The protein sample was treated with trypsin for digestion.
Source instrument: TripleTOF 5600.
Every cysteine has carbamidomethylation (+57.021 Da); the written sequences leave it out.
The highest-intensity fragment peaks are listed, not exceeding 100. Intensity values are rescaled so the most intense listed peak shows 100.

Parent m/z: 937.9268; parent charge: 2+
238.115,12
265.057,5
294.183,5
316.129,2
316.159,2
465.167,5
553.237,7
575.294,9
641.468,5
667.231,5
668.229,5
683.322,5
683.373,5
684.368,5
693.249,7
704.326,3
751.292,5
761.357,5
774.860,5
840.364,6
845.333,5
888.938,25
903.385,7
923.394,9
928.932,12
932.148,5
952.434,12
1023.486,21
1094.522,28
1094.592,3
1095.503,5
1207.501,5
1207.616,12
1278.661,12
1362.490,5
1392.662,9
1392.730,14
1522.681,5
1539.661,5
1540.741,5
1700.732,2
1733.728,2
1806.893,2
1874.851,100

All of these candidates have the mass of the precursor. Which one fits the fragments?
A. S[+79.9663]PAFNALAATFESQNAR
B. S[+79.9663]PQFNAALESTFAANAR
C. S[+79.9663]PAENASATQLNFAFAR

(A)
Matched ions (b and y): 12 for A, 2 for B and 2 for C.

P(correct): 99%
Fragment assignments: 575.294 (y5); 704.326 (y6); 952.434 (y8); 1023.486 (y9); 1094.522 (y10); 1207.616 (y11); 1278.661 (y12); 1392.662 (y13); 265.057 (b2); 668.229 (b6); 923.394 (b9); 1700.732 (b16); 1522.681 (y14-NH3); 761.357 (y14-H2O++); 238.115 (b3-H3PO4); 465.167 (b4-H2O); 683.373 (b7-H3PO4); 888.938 (precursor-H3PO4++); 928.932 (precursor-H2O++); 1874.851 (precursor); 316.159 (internal PAF)